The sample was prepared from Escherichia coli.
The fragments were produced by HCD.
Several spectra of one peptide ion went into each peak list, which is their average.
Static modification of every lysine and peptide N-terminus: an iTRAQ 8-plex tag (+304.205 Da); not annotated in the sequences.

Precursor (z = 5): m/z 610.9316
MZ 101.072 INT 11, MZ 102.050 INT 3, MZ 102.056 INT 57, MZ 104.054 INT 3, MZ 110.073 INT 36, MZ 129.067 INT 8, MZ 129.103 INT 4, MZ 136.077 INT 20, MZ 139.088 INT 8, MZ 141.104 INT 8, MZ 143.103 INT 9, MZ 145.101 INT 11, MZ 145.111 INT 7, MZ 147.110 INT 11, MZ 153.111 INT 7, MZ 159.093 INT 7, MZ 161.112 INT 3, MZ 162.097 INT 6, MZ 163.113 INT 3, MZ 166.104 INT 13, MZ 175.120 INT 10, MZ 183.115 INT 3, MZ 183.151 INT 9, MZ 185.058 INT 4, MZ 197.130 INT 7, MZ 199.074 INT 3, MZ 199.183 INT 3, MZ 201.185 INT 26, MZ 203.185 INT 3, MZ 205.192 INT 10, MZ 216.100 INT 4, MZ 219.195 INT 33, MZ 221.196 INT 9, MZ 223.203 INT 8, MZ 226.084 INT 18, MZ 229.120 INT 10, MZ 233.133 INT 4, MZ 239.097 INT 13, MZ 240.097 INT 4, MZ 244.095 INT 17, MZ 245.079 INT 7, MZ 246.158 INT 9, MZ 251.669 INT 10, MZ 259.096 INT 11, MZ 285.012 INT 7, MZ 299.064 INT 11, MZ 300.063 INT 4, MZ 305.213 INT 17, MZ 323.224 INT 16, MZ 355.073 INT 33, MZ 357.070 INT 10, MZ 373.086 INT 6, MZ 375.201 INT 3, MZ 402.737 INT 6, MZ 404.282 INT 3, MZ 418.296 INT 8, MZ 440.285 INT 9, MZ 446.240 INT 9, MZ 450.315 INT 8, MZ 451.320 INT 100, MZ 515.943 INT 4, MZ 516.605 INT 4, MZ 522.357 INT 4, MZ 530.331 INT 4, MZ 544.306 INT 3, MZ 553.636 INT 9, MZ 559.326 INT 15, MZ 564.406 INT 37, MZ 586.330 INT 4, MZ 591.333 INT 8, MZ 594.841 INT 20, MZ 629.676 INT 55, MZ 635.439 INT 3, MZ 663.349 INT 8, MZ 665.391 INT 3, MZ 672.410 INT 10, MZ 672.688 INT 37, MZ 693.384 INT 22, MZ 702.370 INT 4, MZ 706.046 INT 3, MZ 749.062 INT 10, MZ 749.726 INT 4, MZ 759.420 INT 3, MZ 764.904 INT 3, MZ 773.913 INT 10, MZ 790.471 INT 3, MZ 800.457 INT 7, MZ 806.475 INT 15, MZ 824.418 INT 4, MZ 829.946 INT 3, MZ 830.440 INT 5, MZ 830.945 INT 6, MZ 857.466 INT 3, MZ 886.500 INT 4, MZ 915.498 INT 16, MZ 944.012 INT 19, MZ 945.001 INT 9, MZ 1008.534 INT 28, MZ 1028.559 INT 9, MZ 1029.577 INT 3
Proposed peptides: {"LDRDIRDPMELLDEVENELK": "firm, 99%"}
Modified residues: only the fixed ones | Elemental formula: C117[13C]14H220N34[15N]2O44S | Monoisotopic mass: 3049.6215 Da | Matched intensity: 39% | From protein: Peptide chain release factor RF3 (prfC, P0A7I4) | Species: Escherichia coli | Order taken from the database: D2-D4, I5-D7, P8-E10, V15-E18
Assigned peaks: y1 at 451.320 | immonium E at 102.056 | b13+++ at 629.676 | b14+++ at 672.688 | y2 at 564.406 | b14++ at 1008.534 | b7++ at 594.841 | b13++ at 944.012 | whole tag at 305.213 | b3-NH3 at 672.410 | b11+++ at 553.636 | b1 at 418.296 | b12+++ at 591.333 | b11++ M+2 at 830.945 | b4++ at 402.737 | b11++ M+1 at 830.440 | b10+++ at 515.943 | b12++ at 886.500 | y16+++ at 749.726 | b7-NH3++ at 586.330 | immonium M at 104.054 | y4-NH3 at 790.471 | b11++ at 829.946 | b10-NH3++ at 764.904